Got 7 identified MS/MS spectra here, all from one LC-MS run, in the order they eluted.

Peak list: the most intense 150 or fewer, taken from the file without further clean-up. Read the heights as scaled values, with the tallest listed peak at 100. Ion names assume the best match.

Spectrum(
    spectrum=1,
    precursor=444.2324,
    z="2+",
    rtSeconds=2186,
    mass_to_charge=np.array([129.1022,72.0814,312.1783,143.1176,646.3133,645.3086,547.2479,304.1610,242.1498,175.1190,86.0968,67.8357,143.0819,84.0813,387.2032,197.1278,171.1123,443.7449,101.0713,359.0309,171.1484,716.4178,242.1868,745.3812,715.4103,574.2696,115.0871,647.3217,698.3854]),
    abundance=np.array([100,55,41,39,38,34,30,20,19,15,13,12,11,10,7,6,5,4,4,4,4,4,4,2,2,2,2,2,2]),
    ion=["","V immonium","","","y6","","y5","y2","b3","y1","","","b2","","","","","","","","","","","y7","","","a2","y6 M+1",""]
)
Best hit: AAVVGADER (99%)

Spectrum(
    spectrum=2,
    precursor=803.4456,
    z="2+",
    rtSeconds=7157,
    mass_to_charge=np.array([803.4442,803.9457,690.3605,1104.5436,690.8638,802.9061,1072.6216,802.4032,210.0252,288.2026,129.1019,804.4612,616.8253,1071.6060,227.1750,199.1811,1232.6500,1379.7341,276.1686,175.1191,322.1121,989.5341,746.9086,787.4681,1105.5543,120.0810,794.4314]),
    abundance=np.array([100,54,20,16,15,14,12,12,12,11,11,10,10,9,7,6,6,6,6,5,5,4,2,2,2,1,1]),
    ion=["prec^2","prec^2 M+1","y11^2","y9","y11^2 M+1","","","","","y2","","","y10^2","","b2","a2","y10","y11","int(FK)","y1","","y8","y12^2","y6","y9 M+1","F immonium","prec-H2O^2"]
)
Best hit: LLFKDSDKEIELR (99%)

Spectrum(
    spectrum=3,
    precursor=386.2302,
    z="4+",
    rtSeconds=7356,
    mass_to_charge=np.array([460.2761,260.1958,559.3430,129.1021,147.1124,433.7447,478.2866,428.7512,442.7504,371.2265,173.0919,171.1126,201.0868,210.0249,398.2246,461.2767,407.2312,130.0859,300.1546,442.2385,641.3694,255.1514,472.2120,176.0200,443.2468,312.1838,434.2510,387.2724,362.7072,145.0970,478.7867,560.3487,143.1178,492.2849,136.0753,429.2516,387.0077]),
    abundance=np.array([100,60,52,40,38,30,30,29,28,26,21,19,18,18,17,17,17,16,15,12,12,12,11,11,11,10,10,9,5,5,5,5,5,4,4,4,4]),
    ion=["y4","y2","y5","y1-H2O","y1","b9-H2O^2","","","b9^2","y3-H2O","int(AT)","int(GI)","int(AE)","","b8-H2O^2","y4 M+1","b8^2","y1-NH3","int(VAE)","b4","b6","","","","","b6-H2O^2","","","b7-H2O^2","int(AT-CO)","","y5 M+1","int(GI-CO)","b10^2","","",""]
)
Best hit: RGIDKATAAVVAELK (99%)

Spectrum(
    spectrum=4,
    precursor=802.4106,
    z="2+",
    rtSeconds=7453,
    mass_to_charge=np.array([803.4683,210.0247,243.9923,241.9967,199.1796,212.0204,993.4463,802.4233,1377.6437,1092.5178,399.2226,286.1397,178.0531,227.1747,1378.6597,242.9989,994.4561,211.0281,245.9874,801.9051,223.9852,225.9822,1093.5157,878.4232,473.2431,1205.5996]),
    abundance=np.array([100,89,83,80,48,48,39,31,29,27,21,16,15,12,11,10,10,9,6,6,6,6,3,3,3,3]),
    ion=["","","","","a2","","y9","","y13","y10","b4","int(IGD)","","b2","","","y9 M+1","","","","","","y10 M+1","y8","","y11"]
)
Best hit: LIGDLVDDTTNAQTK (90%)

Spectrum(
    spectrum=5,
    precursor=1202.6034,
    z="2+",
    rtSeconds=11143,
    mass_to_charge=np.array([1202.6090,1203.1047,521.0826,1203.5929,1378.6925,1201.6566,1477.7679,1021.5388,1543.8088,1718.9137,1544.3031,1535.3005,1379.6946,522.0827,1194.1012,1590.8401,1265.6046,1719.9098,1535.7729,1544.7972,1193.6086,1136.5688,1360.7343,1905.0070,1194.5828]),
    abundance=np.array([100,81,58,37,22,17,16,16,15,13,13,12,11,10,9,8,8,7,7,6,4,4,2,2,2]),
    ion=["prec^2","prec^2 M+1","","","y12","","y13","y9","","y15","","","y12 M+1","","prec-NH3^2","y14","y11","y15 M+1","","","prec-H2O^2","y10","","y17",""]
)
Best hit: AGDNAASVQLVLEDGSLFKQEGR (90%)

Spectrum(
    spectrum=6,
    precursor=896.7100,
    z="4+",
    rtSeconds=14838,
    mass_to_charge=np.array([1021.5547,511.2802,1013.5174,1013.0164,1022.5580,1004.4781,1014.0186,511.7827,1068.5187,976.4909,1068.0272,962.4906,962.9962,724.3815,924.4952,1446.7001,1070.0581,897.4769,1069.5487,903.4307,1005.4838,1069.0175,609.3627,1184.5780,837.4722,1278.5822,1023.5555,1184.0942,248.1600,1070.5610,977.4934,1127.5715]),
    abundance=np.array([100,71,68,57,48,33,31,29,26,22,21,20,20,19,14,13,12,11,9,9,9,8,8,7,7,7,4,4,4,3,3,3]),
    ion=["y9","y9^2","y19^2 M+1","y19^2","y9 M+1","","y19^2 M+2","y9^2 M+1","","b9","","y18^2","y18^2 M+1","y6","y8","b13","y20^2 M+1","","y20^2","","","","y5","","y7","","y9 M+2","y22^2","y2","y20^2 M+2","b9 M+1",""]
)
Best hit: LAIGYTLDELQNDITGGRTPASFEPSIDYVVTK (90%)

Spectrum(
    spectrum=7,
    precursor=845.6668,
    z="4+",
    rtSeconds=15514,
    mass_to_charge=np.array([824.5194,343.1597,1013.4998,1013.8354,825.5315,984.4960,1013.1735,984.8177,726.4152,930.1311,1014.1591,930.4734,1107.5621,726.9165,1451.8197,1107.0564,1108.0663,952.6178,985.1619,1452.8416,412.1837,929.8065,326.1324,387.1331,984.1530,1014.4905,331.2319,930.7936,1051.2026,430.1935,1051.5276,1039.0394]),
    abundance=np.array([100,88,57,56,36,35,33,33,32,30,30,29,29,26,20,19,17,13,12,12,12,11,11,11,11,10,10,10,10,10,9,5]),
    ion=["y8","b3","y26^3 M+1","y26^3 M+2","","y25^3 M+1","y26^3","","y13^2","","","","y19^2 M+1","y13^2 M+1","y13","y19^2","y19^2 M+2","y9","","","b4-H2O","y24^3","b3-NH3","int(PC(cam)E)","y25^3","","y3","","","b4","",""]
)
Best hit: NDLSYAENFLHMMFNTPC(cam)EIKPISPVLAK (90%)

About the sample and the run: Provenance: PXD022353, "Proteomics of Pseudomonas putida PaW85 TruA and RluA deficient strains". The sample originates from Pseudomonas putida KT2440. Recorded for this sample: strain: PaW85 (KT2440 isogenic); material: whole cells; genotype: wild type; medium: M9 glucose + casamino acids; time: mid-log phase. Proteins were cut into peptides with trypsin. Acquired on LTQ Orbitrap XL.